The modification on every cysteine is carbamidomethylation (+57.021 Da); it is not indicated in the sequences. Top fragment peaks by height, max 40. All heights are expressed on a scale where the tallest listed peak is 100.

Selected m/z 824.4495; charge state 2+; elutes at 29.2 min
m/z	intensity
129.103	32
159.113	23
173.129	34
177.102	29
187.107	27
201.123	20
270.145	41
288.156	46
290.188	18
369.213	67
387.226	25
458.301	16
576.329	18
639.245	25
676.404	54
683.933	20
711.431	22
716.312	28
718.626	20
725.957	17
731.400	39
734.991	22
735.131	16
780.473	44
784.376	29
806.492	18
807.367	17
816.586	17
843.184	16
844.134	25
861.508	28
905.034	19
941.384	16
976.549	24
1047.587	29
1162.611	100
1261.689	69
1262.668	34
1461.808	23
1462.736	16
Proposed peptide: SVTVVDADGKPLGYVK
Confidence: high, 99%
Mods: none; Calculated monoisotopic mass: 1646.8879 Da; Precursor error: -2.1 ppm; Bond coverage: 8 of 15; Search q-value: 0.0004; Precursor neutral mass: 1646.884 Da
Explained peaks: 129.103 y1-H2O; 159.113 a2; 173.129 internal VT-CO; 187.107 b2; 201.123 internal VT; 270.145 b3-H2O; 288.156 b3; 369.213 b4-H2O; 387.226 b4; 676.404 y6; 731.400 y14^2+; 861.508 y8; 976.549 y9; 1047.587 y10; 1162.611 y11; 1261.689 y12; 1461.808 y14

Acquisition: Digestion of the proteins employed trypsin. Acquisition: HCD on LTQ Orbitrap Elite.